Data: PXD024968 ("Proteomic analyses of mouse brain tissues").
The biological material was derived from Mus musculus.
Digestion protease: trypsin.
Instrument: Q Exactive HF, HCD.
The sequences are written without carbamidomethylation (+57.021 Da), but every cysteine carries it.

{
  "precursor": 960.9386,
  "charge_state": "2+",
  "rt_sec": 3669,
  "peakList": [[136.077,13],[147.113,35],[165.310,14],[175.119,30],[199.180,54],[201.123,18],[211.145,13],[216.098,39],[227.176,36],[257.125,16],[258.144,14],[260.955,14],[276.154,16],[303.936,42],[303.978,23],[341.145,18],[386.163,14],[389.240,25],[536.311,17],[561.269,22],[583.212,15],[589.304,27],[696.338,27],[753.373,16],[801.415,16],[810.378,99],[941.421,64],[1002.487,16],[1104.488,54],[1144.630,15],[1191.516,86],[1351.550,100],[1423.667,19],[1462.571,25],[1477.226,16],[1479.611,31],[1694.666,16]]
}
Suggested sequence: LLSQQCSYMGGCFLEK
Certainty: near certain, 99%
Error: +2.4 ppm | Bond coverage: 12 of 15 | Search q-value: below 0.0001 | Organism: Mus musculus | Precursor neutral mass: 1919.863 Da | Order not fixed by the main ion series: S3-Q4
Annotation:
- 147.113: y1
- 276.154: y2
- 389.240: y3
- 536.311: y4
- 696.338: y5
- 810.378: y7
- 941.421: y8
- 1104.488: y9
- 1191.516: y10
- 1351.550: y11
- 1479.611: y12
- 227.176: b2
- 258.144: y2-H2O
- 1462.571: y12-NH3
- 199.180: a2
- 201.123: int(LS)
- 216.098: int(SQ)
- 257.125: int(QQ)
- 136.077: imm Y